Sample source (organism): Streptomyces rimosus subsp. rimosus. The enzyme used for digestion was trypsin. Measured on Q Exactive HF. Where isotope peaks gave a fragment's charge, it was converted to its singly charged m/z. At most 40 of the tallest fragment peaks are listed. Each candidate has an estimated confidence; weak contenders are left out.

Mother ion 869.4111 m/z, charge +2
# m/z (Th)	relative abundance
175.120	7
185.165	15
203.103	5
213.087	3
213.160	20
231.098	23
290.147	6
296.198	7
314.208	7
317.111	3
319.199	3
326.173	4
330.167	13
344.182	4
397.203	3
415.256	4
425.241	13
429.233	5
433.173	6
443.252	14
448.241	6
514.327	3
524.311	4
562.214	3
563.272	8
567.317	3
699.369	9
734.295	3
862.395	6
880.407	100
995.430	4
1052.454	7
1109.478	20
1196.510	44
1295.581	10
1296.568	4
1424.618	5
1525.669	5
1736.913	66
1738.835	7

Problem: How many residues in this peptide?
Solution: Number of residues: 17.

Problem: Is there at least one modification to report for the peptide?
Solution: None.

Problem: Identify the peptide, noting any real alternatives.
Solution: VLTEVSGGDPGYDETAK
Certainty: 99%

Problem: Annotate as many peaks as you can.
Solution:
319.20 → y3
448.24 → y4
563.27 → y5
880.41 → y8
995.43 → y9
1052.45 → y10
1109.48 → y11
1196.51 → y12
1295.58 → y13
1424.62 → y14
1525.67 → y15
213.16 → b2
314.21 → b3
443.25 → b4
862.40 → y8-H2O
296.20 → b3-H2O
425.24 → b4-H2O
524.31 → b5-H2O
185.17 → a2
415.26 → a4
203.10 → internal-TE-CO
213.09 → internal-DP
231.10 → internal-TE
317.11 → internal-SGGD
326.17 → internal-LTE-H2O
330.17 → internal-TEV
344.18 → internal-LTE
433.17 → internal-DPGY
562.21 → internal-PGYDE

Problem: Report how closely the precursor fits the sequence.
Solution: Calculation gives m/z 869.4125, hence an error of -1.6 ppm.

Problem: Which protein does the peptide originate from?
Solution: Trans-acting enoyl reductase (SRIMR7_06060, A0ABY3YUJ4), residues 333 to 349.